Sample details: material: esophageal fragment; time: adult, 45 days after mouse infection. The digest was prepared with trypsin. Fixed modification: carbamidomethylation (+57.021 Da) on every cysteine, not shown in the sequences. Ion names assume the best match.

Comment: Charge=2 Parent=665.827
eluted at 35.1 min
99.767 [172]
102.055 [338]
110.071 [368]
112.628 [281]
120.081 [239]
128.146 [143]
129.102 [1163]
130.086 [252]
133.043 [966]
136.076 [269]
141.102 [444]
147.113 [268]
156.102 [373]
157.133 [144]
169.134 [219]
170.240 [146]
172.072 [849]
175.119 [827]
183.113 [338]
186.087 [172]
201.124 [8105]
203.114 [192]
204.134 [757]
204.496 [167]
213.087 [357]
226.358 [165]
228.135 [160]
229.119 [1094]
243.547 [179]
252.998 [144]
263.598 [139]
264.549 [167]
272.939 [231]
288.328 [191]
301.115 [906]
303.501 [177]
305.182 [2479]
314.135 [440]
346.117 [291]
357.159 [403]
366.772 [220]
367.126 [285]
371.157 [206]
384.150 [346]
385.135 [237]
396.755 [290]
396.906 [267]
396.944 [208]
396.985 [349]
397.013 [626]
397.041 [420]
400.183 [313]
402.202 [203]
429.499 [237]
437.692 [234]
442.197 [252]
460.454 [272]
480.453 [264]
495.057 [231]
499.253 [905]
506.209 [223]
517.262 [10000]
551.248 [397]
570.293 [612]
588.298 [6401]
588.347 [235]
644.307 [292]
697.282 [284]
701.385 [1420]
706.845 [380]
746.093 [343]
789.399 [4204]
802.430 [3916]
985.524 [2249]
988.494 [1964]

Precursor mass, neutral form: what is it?
From (m/z − 1.00728) × 2 we get 1329.639 Da.

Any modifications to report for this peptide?
Negative.

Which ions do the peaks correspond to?
147.113 y1 +K, 204.134 y2 +G, 305.182 y3 +T, 517.262 y5 +PD, 588.298 y6 +A, 701.385 y7 +I, 802.430 y8 +T, 988.494 y10 +GE, 229.119 b2 +DI, 400.183 b4 +NG, 129.102 y1-H2O, 130.086 y1-NH3, 402.202 y4-H2O, 499.253 y5-H2O, 570.293 y6-H2O, 201.124 a2, 172.072 internal-NG, 213.087 internal-PD, 228.135 internal-IN, 301.115 internal-NGE, 314.135 internal-PDT, 371.157 internal-PDTG, 102.055 immonium E

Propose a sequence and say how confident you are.
1) DINGETIAPDTGK - 99%

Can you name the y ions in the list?
y1, y2, y3, y5, y6, y7, y8 and y10.

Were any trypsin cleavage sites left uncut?
No site was missed.